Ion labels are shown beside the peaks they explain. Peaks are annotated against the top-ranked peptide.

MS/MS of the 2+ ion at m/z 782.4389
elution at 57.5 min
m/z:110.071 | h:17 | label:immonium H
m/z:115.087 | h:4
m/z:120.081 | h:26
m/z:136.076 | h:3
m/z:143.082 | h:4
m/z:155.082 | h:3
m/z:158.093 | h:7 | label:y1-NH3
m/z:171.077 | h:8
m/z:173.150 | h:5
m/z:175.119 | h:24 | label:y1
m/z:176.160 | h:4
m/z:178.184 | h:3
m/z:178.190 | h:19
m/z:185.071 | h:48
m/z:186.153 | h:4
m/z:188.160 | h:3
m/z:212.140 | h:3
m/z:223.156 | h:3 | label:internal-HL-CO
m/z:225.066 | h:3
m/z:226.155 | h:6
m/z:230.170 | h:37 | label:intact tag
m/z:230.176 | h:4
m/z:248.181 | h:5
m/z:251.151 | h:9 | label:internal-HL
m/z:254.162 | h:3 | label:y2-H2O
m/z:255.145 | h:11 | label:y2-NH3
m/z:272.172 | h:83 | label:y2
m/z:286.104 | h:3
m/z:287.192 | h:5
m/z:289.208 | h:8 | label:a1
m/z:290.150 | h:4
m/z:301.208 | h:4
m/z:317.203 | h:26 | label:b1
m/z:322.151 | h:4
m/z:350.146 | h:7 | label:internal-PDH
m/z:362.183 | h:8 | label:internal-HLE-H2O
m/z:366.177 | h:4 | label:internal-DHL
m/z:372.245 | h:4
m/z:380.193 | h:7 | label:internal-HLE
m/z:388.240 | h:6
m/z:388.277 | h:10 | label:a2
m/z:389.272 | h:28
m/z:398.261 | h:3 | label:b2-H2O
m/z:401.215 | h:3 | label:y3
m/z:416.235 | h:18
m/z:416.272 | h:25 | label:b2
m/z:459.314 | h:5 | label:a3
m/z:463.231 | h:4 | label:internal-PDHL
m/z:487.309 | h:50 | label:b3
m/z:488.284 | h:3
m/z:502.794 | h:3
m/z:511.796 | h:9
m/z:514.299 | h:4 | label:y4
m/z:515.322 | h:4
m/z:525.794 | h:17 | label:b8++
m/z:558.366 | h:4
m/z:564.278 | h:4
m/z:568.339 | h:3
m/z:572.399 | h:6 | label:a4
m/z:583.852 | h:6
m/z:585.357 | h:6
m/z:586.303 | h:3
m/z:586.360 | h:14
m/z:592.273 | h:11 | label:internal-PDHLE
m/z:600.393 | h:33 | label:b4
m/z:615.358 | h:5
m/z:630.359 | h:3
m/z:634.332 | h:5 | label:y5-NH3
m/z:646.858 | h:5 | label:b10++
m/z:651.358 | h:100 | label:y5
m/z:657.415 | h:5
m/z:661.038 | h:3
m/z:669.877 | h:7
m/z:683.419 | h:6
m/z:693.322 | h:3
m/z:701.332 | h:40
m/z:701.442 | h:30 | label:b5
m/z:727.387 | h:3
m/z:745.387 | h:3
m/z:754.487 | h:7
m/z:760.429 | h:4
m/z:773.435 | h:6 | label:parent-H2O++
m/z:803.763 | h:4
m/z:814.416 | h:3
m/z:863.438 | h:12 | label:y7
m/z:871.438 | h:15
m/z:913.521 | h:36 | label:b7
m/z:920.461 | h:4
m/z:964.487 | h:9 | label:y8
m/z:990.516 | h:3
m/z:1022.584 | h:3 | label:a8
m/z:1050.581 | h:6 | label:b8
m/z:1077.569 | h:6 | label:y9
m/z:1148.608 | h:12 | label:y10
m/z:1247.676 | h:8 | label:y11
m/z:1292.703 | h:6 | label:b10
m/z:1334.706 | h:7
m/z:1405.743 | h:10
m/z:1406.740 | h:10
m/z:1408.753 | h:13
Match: (+229.16)-SVAITPDHLEPR 99%
Molecular formula: C66[13C]4H115N18[15N]O21 | Theoretical neutral mass: 1562.8619 Da | Share of listed intensity explained: 60% | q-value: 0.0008 | Protein match: Collagen alpha-1(VI) chain (COL6A1, P12109) | Location: 188-199 | Precursor neutral mass: 1562.863 Da | Order not fixed by the main ion series: P6-D7

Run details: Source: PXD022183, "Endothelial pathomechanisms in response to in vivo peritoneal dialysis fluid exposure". organism=Homo sapiens. Digestion: trypsin. Note that the data were acquired on Q Exactive with HCD fragmentation.